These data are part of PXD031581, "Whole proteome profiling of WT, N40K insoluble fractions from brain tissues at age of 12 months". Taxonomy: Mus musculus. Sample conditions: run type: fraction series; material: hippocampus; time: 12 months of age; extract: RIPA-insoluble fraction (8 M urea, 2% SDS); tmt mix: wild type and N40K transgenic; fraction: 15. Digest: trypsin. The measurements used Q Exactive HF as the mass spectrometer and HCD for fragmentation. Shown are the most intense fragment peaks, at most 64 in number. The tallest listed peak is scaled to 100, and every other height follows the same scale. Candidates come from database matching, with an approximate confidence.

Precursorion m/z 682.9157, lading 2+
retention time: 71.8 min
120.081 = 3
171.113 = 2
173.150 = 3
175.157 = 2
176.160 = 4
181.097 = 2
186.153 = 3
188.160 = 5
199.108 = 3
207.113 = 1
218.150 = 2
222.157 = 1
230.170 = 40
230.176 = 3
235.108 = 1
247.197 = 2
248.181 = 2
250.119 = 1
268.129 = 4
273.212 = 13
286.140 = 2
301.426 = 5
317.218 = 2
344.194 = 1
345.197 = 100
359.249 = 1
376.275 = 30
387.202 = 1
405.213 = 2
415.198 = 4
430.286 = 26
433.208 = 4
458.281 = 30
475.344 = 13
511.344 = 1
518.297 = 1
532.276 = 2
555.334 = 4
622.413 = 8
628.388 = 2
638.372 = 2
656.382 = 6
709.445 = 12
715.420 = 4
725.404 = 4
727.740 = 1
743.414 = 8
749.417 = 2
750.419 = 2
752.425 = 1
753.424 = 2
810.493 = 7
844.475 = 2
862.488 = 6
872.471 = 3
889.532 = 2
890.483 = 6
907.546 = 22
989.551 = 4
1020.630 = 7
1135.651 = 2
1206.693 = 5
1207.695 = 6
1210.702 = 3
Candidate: [+229.1629]-DLPTSFVK[+229.1629], probability 0.99
Modifications: a TMT 6/10/11-plex tag on the N-terminus and a TMT 6/10/11-plex tag on K8
Theoretical neutral mass: 1363.8117 Da
Mass error: +3.8 ppm
Share of listed intensity explained: 82%
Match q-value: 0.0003
Source protein: Phosphatidylinositol 4-kinase alpha (Pi4ka, E9Q3L2)
Protein positions: 393-400
Taxon: Mus musculus
Precursor neutral mass: 1363.817 Da
Order taken from the database: none
Peak assignments:
| m/z | ion |
|---|---|
| 376.275 | y1 |
| 475.344 | y2 |
| 622.413 | y3 |
| 709.445 | y4 |
| 810.493 | y5 |
| 907.546 | y6 |
| 1020.630 | y7 |
| 345.197 | b1 |
| 458.281 | b2 |
| 555.334 | b3 |
| 656.382 | b4 |
| 743.414 | b5 |
| 890.483 | b6 |
| 989.551 | b7 |
| 359.249 | y1-NH3 |
| 889.532 | y6-H2O |
| 638.372 | b4-H2O |
| 725.404 | b5-H2O |
| 872.471 | b6-H2O |
| 430.286 | a2 |
| 628.388 | a4 |
| 715.420 | a5 |
| 862.488 | a6 |
| 171.113 | internal PT-CO |
| 181.097 | internal PT-H2O |
| 199.108 | internal PT |
| 207.113 | internal SF-CO |
| 235.108 | internal SF |
| 268.129 | internal PTS-H2O |
| 286.140 | internal PTS |
| 433.208 | internal PTSF |
| 532.276 | internal PTSFV |
| 120.081 | imm. F |
| 230.170 | tag ion |